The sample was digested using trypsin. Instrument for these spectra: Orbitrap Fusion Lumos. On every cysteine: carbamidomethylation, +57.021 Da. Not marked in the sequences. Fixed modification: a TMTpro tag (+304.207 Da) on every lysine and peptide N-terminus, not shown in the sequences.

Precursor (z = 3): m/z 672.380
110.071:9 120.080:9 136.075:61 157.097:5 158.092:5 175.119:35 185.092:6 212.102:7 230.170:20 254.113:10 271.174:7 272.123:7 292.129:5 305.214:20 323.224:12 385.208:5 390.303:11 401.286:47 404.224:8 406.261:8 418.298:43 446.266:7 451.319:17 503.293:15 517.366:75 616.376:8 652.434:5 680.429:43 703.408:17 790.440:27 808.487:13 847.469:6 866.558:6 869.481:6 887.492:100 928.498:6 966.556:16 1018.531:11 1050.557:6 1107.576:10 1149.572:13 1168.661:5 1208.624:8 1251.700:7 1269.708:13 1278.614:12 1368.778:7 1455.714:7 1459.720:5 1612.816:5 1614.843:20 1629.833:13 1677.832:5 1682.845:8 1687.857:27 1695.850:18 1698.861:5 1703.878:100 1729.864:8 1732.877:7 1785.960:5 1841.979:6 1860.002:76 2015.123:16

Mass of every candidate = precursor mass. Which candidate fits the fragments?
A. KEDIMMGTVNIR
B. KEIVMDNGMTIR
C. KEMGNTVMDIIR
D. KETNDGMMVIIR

Candidate C, KEMGNTVMDIIR.

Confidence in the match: 99%
Ions assigned:
- 401.286: y3
- 175.119: y1
- 305.214: whole tag
- 1614.843: b9
- 2015.123: p
- 1269.708: b6
- 1149.572: y10
- 1278.614: y11
- 1018.531: y9
- 271.174: y2-NH3
- 1368.778: b7
- 1251.700: b6-H2O
- 866.558: b2
- 847.469: y7
- 158.092: y1-NH3
- 1168.661: b5